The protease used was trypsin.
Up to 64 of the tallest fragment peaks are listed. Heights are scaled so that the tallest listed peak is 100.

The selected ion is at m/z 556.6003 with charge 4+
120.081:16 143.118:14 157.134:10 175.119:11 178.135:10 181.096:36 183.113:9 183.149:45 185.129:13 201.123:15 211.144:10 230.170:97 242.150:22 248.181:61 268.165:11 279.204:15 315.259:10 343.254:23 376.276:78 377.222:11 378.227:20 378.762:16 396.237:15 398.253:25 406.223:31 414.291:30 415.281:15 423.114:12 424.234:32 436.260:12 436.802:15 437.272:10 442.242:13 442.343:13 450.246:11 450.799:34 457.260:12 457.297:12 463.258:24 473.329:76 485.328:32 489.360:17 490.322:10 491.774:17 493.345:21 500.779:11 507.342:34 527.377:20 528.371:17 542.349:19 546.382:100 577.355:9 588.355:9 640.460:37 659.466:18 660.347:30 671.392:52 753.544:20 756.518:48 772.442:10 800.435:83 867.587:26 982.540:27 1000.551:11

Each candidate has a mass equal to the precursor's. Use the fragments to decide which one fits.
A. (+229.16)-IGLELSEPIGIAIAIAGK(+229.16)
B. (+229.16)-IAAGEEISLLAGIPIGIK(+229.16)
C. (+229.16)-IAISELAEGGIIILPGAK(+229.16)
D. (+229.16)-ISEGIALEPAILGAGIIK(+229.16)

(+229.16)-IAAGEEISLLAGIPIGIK(+229.16), candidate B. How many b and y ions does each candidate match? 2 for A, 13 for B, 4 for C and 6 for D.

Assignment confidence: almost certain
Ions assigned: 230.170 -> tag ion, 242.150 -> LAG internal, 268.165 -> GIP internal, 315.259 -> a1, 343.254 -> b1, 376.276 -> y1, 378.762 -> y5 2+, 414.291 -> b2, 485.328 -> b3, 489.360 -> y2, 528.371 -> y3-H2O, 542.349 -> b4, 546.382 -> y3, 659.466 -> y4, 671.392 -> b5, 756.518 -> y5, 772.442 -> a6, 800.435 -> b6, 982.540 -> b8-H2O, 1000.551 -> b8
Probable co-eluting peptide: (+229.16)-LALLLNVIDPK(+229.16), 3+, precursor 556.37. Ions: 473.329 -> y2, 527.377 -> b3, 588.355 -> y3, 640.460 -> b4, 753.544 -> b5, 867.587 -> b6